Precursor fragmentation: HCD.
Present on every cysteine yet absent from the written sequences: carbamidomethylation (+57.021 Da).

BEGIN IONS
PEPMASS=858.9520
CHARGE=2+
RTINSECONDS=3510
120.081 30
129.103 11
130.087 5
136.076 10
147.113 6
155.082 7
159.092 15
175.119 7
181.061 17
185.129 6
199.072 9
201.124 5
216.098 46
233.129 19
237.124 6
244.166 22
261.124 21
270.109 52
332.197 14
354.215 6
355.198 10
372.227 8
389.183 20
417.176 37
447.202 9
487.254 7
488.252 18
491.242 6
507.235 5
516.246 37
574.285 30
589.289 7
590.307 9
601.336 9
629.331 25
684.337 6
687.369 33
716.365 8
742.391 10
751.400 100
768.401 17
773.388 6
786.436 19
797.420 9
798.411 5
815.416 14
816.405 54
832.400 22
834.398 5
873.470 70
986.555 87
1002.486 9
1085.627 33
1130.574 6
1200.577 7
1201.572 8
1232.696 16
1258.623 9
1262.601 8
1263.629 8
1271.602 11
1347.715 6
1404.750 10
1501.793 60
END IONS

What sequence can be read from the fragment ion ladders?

From precursor m/z 858.9520 and charge 2+, the neutral mass comes to 1715.889 Da.

With water plus a proton (19.018) as the starting point, the y ladder from the C-terminus reads:
y1 147.113: +128.095 = K
y2 244.166: +97.053 = P
y3 372.227: +128.061 = Q
y4 487.254: +115.027 = D
y5 574.285: +87.031 = S
y6 687.369: +113.084 = L/I
y7 786.436: +99.067 = V
y8 873.470: +87.034 = S
y9 986.555: +113.085 = L/I
y10 1085.627: +99.072 = V
y11 1232.696: +147.069 = F
y12 1347.715: +115.019 = D
y13 1404.750: +57.035 = G
y14 1501.793: +97.043 = P
From the end of the y ladder to the whole peptide (MH+): 215.10 = a mass that would fit N + T, or Q + S

Sequence with mass gaps: <215.10>PGDFVLSVLSDQPK. L = Leu or Ile.

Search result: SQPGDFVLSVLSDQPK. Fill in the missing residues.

SQ accounts for the 215.10 gap (calc. 215.091).
Total: 1715.873 Da calculated, 1715.889 Da from the precursor.

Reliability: high, 90%
Fragment assignments:
751.400	y14²⁺
986.555	y9
873.470	y8
1501.793	y14
270.109	int. PGD
216.098	b2
516.246	int. PGDFV
417.176	int. PGDF
1085.627	y10
687.369	y6
574.285	y5
120.081	Imm-F
629.331	int. PGDFVL
244.166	y2
786.436	y7
1232.696	y11
129.103	y1-H2O
742.391	y14-H2O²⁺
1404.750	y13
355.198	y3-NH3
199.072	b2-NH3
372.227	y3
487.254	y4
155.082	int. PG
147.113	y1
354.215	y3-H2O
1347.715	y12
130.087	y1-NH3
201.124	int. LS